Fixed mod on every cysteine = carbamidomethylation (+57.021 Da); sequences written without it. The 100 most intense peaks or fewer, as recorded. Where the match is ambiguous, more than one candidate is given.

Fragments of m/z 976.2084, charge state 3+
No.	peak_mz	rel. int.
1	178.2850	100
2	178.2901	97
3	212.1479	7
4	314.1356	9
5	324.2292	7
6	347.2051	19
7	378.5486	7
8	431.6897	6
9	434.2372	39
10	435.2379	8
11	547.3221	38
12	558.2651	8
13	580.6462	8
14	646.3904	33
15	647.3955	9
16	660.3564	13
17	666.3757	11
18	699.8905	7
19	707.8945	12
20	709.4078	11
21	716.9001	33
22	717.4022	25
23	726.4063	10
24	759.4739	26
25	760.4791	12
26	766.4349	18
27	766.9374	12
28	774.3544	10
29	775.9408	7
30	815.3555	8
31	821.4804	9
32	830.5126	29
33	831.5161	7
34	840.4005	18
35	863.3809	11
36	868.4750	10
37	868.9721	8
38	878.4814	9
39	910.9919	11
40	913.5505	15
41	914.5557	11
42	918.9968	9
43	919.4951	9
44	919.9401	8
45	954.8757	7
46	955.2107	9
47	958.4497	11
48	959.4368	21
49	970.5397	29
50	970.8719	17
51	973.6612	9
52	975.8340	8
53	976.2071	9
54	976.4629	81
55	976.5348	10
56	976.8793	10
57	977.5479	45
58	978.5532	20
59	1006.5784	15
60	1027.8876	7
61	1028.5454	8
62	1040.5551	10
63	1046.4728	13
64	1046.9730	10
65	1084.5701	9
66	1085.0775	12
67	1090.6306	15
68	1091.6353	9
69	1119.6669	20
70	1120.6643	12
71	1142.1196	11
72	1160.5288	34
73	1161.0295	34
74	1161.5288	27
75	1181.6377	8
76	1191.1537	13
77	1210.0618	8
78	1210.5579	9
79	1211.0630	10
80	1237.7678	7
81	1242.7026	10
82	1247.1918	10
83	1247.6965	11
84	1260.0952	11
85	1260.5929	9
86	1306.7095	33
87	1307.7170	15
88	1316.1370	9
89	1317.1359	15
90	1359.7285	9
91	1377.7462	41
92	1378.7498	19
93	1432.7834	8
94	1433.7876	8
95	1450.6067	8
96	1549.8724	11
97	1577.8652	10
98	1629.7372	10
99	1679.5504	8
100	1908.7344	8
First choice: ILLMHTPTVLTETVADTLM[Oxidation]ALVLSTAR [high]
Mods: oxidation on M19
Mass error: +3.9 ppm
Matched intensity: 47%
Cleavages seen: 14 of 26
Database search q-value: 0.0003
Neutral mass: 2925.603 Da
Peak labels: 347.2051 [y3]; 434.2372 [y4]; 435.2379 [y4 iso1]; 547.3221 [y5]; 646.3904 [y6]; 647.3955 [y6 iso1]; 666.3757 [b12-H2O++]; 709.4078 [b6]; 716.9001 [b13-H2O++]; 717.4022 [b13-H2O++ iso1]; 759.4739 [y7]; 760.4791 [y7 iso1]; 766.4349 [b14-H2O++]; 766.9374 [b14-H2O++ iso1]; 830.5126 [y8]; 831.5161 [y8 iso1]; 868.4750 [b16++]; 868.9721 [b16++ iso1]; 913.5505 [y9-CH4SO]; 914.5557 [y9-CH4SO iso1]; 918.9968 [b17++]; 919.4951 [b17++ iso1]; 954.8757 [p-CH4SO+++]; 955.2107 [p-CH4SO+++ iso1]; 970.5397 [p-NH3+++]; 970.8719 [p-NH3+++ iso1]; 976.2071 [p+++]; 976.5348 [p+++ iso1]; 1006.5784 [b9]; 1084.5701 [b20++]; 1085.0775 [b20++ iso1]; 1090.6306 [y10]; 1091.6353 [y10 iso1]; 1119.6669 [b10]; 1120.6643 [b10 iso1]; 1181.6377 [b22-H2O++]; 1242.7026 [y12-CH4SO]; 1247.1918 [b23++]; 1247.6965 [b23++ iso1]; 1306.7095 [y12]; 1307.7170 [y12 iso1]; 1359.7285 [y13-H2O]; 1377.7462 [y13]; 1378.7498 [y13 iso1]; 1432.7834 [b13-H2O]; 1433.7876 [b13-H2O iso1]; 1549.8724 [b14]; 1577.8652 [y15]

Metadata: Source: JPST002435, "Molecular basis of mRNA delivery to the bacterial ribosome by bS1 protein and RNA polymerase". Material from Escherichia coli was analysed. The sample: fraction: peptide SEC fraction 5. Proteins were proteolysed with trypsin. Measured on Orbitrap Fusion Lumos (HCD).